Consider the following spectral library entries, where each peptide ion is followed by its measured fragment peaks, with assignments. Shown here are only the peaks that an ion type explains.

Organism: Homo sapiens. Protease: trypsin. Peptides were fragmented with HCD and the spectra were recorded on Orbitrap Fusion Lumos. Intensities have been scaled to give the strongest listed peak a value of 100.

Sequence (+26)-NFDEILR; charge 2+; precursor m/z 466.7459
- 112.0872[2] "imm(R-NH3)"
- 113.0714[10] "a1"
- 120.0809[100] "imm(F)"
- 141.0654[3] "b1"
- 158.0921[5] "y1-NH3"
- 175.1190[31] "y1"
- 215.1387[2] "internal EI-CO"
- 235.1066[4] "internal FD-CO"
- 243.1355[2] "internal EI"
- 245.0760[4] "internal DE"
- 260.1391[19] "a2"
- 263.1016[3] "internal FD"
- 271.1086[6] "b2-NH3"
- 271.1753[10] "y2-NH3"
- 288.1371[2] "b2"
- 288.2035[21] "y2"
- 358.1587[4] "internal DEI"
- 386.1340[4] "b3-NH3"
- 401.2869[22] "y3"
- 403.1590[2] "b3"
- 458.2312[3] "parent-NH3(2+)"
- 512.3199[14] "y4-H2O"
- 530.3298[44] "y4"
- 627.3427[7] "y5-H2O"
- 628.3345[4] "y5-NH3"
- 645.3566[53] "y5"
- 792.4288[5] "y6"
Confidence in the match: 0.85